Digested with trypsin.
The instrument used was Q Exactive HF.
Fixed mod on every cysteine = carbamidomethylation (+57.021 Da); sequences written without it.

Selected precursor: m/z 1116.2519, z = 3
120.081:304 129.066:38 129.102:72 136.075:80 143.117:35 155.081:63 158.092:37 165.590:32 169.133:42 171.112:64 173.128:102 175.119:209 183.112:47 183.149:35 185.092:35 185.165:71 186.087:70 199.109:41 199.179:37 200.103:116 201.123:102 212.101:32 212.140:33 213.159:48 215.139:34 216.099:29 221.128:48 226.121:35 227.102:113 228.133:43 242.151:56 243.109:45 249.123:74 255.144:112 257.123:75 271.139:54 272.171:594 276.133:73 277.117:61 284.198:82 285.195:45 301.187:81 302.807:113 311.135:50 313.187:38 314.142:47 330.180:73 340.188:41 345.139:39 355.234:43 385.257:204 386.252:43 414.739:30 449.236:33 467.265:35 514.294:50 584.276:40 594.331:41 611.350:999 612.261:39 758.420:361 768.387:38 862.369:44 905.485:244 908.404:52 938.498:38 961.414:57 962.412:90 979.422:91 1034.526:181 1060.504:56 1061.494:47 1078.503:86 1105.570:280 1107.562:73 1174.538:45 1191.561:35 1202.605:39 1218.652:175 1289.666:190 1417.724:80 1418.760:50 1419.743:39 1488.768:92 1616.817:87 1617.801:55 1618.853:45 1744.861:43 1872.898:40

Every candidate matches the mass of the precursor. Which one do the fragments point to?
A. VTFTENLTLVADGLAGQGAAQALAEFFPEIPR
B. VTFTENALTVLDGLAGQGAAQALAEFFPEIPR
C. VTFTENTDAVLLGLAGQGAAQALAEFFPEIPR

The answer is VTFTENTDAVLLGLAGQGAAQALAEFFPEIPR, option C. Match counts for b and y ions: 16 for A, 16 for B and 19 for C.

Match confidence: high, 99%
Labelled peaks: {"y_5": 611.350, "y_2": 272.171, "y_6": 758.420, "imm. F": 120.081, "y_9": 1105.570, "y_7": 905.485, "y_1": 175.119, "y_3": 385.257, "y_11": 1289.666, "y_8": 1034.526, "y_10": 1218.652, "int. AQ": 200.103, "int. PE": 227.102, "y_2-NH3": 255.144, "a_2": 173.128, "b_2": 201.123, "y_13": 1488.768, "b_9": 979.422, "b_9-NH3": 962.412, "y_15": 1616.817, "b_10": 1078.503, "int. AVL": 284.198, "y_12": 1417.724, "int. AGQ": 257.123, "int. TF": 249.123, "b_3-H2O": 330.180, "int. VL-CO": 185.165, "int. GQ": 186.087, "int. AV": 171.112, "int. EF": 277.117, "b_9-H2O": 961.414, "int. GLA": 242.151, "b_10-H2O": 1060.504, "int. AAQ": 271.139, "b_8": 908.404, "y_4": 514.294, "int. VL": 213.159, "int. TF-CO": 221.128, "b_2-H2O": 183.112, "int. AGQG": 314.142, "b_10-NH3": 1061.494, "int. GQG": 243.109, "int. LGLA": 355.234, "int. PE-CO": 199.109, "int. PEI": 340.188, "y_5-NH3": 594.331, "int. TEN": 345.139, "int. AG": 129.066, "int. QAL": 313.187, "y_1-NH3": 158.092, "int. AV-CO": 143.117, "b_4": 449.236, "int. NT": 216.099}